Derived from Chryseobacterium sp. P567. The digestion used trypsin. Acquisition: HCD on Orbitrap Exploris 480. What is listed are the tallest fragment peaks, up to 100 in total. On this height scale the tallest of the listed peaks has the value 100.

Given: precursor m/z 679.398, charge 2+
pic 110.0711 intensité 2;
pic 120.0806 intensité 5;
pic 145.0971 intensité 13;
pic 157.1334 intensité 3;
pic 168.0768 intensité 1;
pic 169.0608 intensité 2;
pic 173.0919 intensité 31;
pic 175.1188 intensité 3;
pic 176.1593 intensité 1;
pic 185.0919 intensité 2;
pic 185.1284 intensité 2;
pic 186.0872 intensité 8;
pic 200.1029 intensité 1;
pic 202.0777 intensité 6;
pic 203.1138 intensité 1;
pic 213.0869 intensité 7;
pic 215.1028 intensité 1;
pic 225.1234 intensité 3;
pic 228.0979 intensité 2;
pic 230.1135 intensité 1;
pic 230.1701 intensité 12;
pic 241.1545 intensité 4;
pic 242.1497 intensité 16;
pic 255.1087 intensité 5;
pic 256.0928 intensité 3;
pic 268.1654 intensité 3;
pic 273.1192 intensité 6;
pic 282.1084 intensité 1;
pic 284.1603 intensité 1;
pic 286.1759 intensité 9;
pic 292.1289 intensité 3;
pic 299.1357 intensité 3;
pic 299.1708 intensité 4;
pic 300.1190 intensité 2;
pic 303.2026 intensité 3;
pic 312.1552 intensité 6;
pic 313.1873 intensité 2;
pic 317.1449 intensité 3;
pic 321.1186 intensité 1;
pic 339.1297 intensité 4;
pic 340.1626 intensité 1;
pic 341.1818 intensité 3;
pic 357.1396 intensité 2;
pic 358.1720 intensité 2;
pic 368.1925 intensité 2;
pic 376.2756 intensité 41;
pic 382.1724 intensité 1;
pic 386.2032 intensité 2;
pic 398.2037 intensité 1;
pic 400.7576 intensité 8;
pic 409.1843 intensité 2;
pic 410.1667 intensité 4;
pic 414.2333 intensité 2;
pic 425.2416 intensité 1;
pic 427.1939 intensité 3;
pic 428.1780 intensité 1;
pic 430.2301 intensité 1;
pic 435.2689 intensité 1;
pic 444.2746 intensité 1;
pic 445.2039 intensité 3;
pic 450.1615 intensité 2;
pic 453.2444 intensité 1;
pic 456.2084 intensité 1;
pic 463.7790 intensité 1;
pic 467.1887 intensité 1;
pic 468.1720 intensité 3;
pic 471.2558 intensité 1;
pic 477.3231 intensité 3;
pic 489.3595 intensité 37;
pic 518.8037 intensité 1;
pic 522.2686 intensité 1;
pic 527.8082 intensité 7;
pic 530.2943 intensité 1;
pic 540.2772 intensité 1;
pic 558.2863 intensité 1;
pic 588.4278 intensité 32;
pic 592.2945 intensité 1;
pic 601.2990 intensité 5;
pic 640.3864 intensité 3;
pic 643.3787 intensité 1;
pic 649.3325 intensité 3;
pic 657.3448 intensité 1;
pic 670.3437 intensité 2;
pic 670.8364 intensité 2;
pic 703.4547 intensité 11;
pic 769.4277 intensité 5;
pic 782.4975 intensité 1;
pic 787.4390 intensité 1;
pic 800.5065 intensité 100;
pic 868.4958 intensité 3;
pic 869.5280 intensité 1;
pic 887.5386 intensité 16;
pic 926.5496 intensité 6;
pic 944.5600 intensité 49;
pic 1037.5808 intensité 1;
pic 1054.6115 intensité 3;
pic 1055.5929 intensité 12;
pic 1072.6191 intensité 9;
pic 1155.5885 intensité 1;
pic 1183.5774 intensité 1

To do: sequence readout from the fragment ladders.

The neutral mass calculated from the precursor m/z 679.398 and charge 2+ is 1356.781 Da.

Take water plus a proton (19.018) as the start and read the y series from the C-terminus:
y1 376.2756: +357.2578 = K(+229.16)
y2 489.3595: +113.0839 = L/I
y3 588.4278: +99.0683 = V
y4 703.4547: +115.0269 = D
y5 800.5065: +97.0518 = P
y6 887.5386: +87.0321 = S
y7 944.5600: +57.0214 = G
y8 1072.6191: +128.0591 = Q
How far from the last y ion to MH+? 285.17 = a gap (residues unknown)

Beginning at a proton (1.007), read the b ions from the N-terminus:
b2 173.0919: +172.0846 = maybe A + T; order not shown
b3 286.1759: +113.0840 = L/I
b4 414.2333: +128.0574 = Q
b5 471.2558: +57.0225 = G
b6 558.2863: +87.0305 = S

These singly charged ions give only part of the sequence: <gap 172.0846>LQGSPDVLK[TMT6plex]. Each L may be isoleucine.

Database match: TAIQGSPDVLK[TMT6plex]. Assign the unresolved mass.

Gap 172.0846 -> TA (172.085)
Whole peptide: calculated 1356.782 Da, measured 1356.781.

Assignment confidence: 0.99
Peak annotations: 145.10: a2; 157.13: AI-CO internal; 173.09: b2; 185.09: SP internal; 185.13: AI internal; 186.09: QG internal; 213.09: PD internal; 215.10: DV internal; 230.17: intact tag; 242.15: IQ internal; 255.11: QGS-H2O internal; 268.17: b3-H2O; 273.12: QGS internal; 282.11: SPD-H2O internal; 286.18: b3; 299.17: IQG internal; 300.12: SPD internal; 312.16: PDV internal; 313.19: AIQ internal; 357.14: GSPD internal; 376.28: y1; 386.20: IQGS internal; 400.76: y5^2; 414.23: b4; 425.24: PDVL internal; 435.27: y6-H2O^2; 444.27: y6^2; 453.24: b5-H2O; 463.78: y7-H2O^2; 471.26: b5; 489.36: y2; 527.81: y8-H2O^2; 530.29: a6; 540.28: b6-H2O; 558.29: b6; 588.43: y3; 703.45: y4; 782.50: y5-H2O; 800.51: y5; 869.53: y6-H2O; 887.54: y6; 926.55: y7-H2O; 944.56: y7; 1054.61: y8-H2O; 1055.59: y8-NH3; 1072.62: y8